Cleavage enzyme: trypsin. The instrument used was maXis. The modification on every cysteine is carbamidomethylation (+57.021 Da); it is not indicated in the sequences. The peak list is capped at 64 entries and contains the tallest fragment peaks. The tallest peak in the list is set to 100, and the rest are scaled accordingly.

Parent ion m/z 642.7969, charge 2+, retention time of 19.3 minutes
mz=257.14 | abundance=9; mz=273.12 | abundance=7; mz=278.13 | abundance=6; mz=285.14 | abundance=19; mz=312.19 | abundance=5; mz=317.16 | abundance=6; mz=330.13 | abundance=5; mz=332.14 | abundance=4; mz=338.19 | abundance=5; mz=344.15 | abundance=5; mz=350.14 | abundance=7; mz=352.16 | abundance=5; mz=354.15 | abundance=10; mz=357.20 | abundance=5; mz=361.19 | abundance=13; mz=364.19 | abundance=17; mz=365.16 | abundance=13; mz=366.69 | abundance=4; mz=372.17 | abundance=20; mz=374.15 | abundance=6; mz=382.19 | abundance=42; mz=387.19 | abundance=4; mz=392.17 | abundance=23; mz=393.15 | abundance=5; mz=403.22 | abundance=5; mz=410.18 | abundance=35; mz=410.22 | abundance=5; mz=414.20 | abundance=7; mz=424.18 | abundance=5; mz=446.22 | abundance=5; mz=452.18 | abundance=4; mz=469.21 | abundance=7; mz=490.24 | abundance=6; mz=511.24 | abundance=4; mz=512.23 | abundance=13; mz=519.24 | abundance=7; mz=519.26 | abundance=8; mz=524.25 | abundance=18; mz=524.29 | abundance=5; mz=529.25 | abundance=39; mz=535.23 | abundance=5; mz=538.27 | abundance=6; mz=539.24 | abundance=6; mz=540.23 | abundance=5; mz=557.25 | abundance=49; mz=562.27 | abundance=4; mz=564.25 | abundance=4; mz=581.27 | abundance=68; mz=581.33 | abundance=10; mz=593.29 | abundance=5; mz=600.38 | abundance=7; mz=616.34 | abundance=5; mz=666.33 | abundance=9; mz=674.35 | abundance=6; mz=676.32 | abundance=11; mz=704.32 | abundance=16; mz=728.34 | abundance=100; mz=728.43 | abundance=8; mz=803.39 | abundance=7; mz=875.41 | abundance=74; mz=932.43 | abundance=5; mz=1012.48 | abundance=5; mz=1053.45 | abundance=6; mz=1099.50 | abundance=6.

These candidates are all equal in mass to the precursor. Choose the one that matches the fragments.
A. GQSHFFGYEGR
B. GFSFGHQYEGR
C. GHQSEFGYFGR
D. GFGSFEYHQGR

Option A. The b and y ions that match come to 12 for A, 3 for B, 3 for C and 2 for D.

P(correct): 99%
Peak assignments: 728.34 is y6, 875.41 is y7, 581.27 is y5, 557.25 is b5, 382.19 is a4, 529.25 is a5, 410.18 is b4, 392.17 is b4-H2O, 372.17 is b7-H2O++, 285.14 is int. HF, 524.25 is y4, 704.32 is b6, 361.19 is y3, 676.32 is a6, 257.14 is int. HF-CO, 519.24 is int. SHFF, 273.12 is b3, 1099.50 is y9, 1053.45 is b9, 539.24 is b5-H2O, 344.15 is b6-NH3++, 1012.48 is y8, 540.23 is b5-NH3, 393.15 is b4-NH3, 564.25 is y5-NH3